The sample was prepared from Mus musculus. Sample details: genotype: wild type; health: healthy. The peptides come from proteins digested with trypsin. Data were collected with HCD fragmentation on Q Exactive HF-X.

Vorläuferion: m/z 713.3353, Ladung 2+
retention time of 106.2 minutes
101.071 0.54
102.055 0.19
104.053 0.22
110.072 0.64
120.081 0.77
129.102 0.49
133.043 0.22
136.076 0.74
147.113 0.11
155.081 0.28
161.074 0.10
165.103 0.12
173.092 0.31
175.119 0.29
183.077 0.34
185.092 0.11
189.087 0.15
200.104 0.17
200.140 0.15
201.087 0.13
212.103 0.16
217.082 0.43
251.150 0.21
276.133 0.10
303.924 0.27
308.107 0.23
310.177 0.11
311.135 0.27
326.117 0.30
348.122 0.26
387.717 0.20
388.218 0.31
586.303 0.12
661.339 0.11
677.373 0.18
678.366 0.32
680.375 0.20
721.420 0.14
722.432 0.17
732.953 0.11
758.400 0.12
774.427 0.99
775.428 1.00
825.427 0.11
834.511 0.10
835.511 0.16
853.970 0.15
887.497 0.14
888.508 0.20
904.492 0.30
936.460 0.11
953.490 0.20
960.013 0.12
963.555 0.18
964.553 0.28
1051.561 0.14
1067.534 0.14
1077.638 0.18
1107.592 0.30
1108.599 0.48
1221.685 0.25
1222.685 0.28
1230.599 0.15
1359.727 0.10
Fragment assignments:
- 326.117: y2+ +C[+57.0215]F
- 678.366: b6+
- 825.427: b7+ +F
- 953.490: b8+ +Q
- 308.107: y2-H2O+
- 661.339: b6-NH3+
- 936.460: b8-NH3+
- 101.071: a1+
- 102.055: immonium E
- 110.072: immonium H
- 120.081: immonium F
- 133.043: immonium C(cam)
Hits:
#1 QHVLEAFQFC[+57.0215]F	probable, 90%
Elemental formula: C67H92N16O17S | Monoisotopic mass: 1424.6547 Da | Mass error: +0.9 ppm | Explained intensity: 23% | Cleavages seen: 4 of 10 | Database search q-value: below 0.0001 | Protein match: D-3-phosphoglycerate dehydrogenase (Phgdh, Q61753) | Protein's organism: Mus musculus | Neutral mass: 1424.656 Da | Order not shown by the fragments: Q1-A6, C10-F11
Likely also present: SEMLEIVQAIYK/2 at m/z 712.38, with y1+ 147.113, b2+ 217.082, y2+ 310.177, b3+ 348.122, y6+ 721.420, y7+ 834.511, y8+ 963.555